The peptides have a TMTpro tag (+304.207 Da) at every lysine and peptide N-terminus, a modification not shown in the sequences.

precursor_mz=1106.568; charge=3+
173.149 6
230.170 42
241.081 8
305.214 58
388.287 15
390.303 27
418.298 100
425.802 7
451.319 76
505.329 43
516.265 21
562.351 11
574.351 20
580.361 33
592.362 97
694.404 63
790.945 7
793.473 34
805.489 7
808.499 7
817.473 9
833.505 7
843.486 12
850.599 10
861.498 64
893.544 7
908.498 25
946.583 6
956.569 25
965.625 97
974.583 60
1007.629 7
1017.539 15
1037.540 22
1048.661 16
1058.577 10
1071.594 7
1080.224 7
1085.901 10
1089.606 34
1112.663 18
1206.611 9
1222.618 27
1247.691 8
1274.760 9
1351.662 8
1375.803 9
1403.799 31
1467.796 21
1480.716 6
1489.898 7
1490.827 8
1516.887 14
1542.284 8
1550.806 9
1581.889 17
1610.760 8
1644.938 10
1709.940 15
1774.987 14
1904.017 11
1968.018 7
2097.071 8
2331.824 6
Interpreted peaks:
y1+ 451.32
y2+ 580.36
y3+ 694.40
y4+ 793.47
y5+ 908.50
y6+ 1037.54
y8+ 1222.62
y9+ 1351.66
y10+ 1480.72
b1+ 418.30
b2+ 850.60
b2++ 425.80
b3+ 965.63
b4+ 1112.66
b7+ 1467.80
b8++ 790.95
y2-H2O+ 562.35
b4-CH4SO+ 1048.66
b6-CH4SO+ 1274.76
b7-CH4SO+ 1403.80
b8-CH4SO+ 1516.89
b9-CH4SO+ 1644.94
a1+ 390.30
intact tag 305.21
Sequences that fit:
* IKDM[+15.9949]PEELQEEEGQEDVNEK | 99%
PTMs: oxidation on M4
Source protein: Protein Shroom3 (Shroom3, Q9QXN0)

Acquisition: Sample species: Mus musculus. Sample conditions: strain: C57BL/6J; genotype: wild type; mixed in run: ages 6, 15, 24 and 30 months. Peptides were produced with trypsin as the protease. The mass spectrometer used for acquisition was Orbitrap Fusion Lumos.